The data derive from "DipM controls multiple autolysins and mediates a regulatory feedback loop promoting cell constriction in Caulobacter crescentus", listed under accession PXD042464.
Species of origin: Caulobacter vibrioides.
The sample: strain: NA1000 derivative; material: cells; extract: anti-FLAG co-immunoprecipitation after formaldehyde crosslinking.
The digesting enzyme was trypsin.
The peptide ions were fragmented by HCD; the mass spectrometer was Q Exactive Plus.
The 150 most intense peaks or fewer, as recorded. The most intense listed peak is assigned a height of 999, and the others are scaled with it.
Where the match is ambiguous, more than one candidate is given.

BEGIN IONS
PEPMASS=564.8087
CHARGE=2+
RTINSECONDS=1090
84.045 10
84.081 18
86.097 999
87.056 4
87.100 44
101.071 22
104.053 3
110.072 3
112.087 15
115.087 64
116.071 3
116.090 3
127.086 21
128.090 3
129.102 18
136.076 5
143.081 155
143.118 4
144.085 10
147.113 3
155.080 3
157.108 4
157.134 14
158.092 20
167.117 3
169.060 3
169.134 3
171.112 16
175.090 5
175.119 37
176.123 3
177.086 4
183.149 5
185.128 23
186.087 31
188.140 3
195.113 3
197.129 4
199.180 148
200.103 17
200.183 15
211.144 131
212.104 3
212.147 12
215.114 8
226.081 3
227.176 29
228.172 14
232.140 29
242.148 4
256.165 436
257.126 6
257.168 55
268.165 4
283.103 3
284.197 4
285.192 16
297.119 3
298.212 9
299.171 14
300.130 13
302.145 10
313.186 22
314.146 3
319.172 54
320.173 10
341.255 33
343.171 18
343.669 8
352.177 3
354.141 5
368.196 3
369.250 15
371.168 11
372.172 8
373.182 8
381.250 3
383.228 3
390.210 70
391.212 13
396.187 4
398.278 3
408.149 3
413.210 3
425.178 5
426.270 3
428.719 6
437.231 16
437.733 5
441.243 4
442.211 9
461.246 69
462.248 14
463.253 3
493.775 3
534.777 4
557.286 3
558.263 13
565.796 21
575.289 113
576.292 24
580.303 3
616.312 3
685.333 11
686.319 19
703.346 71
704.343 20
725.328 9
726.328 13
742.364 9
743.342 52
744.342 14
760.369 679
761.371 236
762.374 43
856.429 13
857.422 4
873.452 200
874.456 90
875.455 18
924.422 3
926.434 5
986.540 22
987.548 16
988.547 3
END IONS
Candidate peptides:
1) AALIGQNAASGR	99%
PTMs: none
Explained intensity: 90%
Backbone bonds with an ion: 10 of 11
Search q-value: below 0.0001
Protein's organism: Caulobacter vibrioides
Stretches of unproven order: none
What each peak is: Imm-Q-NH3 = 84.045, Imm-L/I = 86.097, Imm-N = 87.056, Imm-L/I 13C = 87.100, Imm-Q = 101.071, Imm-R-NH3 = 112.087, a2 = 115.087, a2 13C = 116.090, b2 = 143.081, internal IG-CO = 143.118, b2 13C = 144.085, y1-H2O = 157.108, internal AL-CO = 157.134, y1-NH3 = 158.092, internal IG = 171.112, y1 = 175.119, y1 13C = 176.123, internal AL = 185.128, internal GQ = 186.087, internal LI-CO = 199.180, internal LI-CO 13C = 200.183, y2-NH3 = 215.114, internal LI = 227.176, a3 = 228.172, y2 = 232.140, b3 = 256.165, internal NAA = 257.126, b3 13C = 257.168, internal LIG = 284.197, internal ALI = 298.212, internal IGQ = 299.171, internal GQN = 300.130, y3-NH3 = 302.145, internal QNA = 314.146, y3 = 319.172, y3 13C = 320.173, a4 = 341.255, y7-H2O²⁺ = 343.171, y7²⁺ = 352.177, b4 = 369.250, internal GQNA = 371.168, y4-NH3 = 373.182, y4 = 390.210, y4 13C = 391.212, a5 = 398.278, b5 = 426.270, y9-NH3²⁺ = 428.719, y9²⁺ = 437.231, y9²⁺ 13C = 437.733, y5 = 461.246, y5 13C = 462.248, y5 13C2 = 463.253, y10²⁺ = 493.775, y6-NH3 = 558.263, y6 = 575.289, y6 13C = 576.292, y7-H2O = 685.333, y7-NH3 = 686.319, y7 = 703.346, y7 13C = 704.343, y8-H2O = 742.364, y8-NH3 = 743.342, y8-NH3 13C = 744.342, y8 = 760.369, y8 13C = 761.371, y8 13C2 = 762.374, y9-NH3 = 856.429, y9 = 873.452, y9 13C = 874.456, y9 13C2 = 875.455, y10 = 986.540, y10 13C = 987.548, y10 13C2 = 988.547